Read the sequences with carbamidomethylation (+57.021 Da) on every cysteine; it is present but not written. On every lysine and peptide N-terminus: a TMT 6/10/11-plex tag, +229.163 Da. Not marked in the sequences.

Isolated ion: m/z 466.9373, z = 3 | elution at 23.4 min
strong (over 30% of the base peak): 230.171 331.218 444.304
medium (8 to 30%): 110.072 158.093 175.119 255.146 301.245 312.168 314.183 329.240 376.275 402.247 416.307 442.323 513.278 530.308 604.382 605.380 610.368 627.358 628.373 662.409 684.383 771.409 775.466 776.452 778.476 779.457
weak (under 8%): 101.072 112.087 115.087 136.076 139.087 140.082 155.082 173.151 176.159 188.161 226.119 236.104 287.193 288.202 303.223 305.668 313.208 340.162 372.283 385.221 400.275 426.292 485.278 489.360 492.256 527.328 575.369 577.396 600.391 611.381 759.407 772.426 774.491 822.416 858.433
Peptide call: TLPSSGPQNLR
Confidence in the match: very strong
Next best: nothing close
Mods: only the fixed ones
Elemental formula: C57[13C]4H104N17[15N]O19
Monoisotopic mass: 1397.7830 Da
Mass error: +5.1 ppm
Explained intensity: 61%
Cleavages seen: 10 of 10
From protein: Collagen alpha-1(XIV) chain (COL14A1, Q05707)
Protein positions: 826-836
Taxon: Homo sapiens
Measured neutral mass: 1397.790 Da
Order not fixed by the main ion series: none
Interpreted peaks:
* 175.12 = y1
* 288.20 = y2
* 402.25 = y3
* 530.31 = y4
* 627.36 = y5
* 314.18 = y5(2+)
* 684.38 = y6
* 771.41 = y7
* 858.43 = y8
* 331.22 = b1
* 444.30 = b2
* 772.43 = b6
* 158.09 = y1-17
* 385.22 = y3-17
* 513.28 = y4-17
* 305.67 = y5-17(2+)
* 426.29 = b2-18
* 610.37 = b4-18
* 303.22 = a1
* 416.31 = a2
* 155.08 = internal-GP
* 226.12 = internal-PQ
* 340.16 = internal-PQN
* 101.07 = Q immonium
* 112.09 = R-17 immonium
* 230.17 = cleaved tag

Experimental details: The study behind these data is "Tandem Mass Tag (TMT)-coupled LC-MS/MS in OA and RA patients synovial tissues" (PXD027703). The sample was sourced from Homo sapiens. The sample: run type: fraction series; material: synovial tissue; mixed groups: rheumatoid arthritis pools and osteoarthritis pools; extract: high pH reversed-phase peptide fraction. Digestion of the proteins employed trypsin. Instrument used: Q Exactive. Fragmentation used: HCD.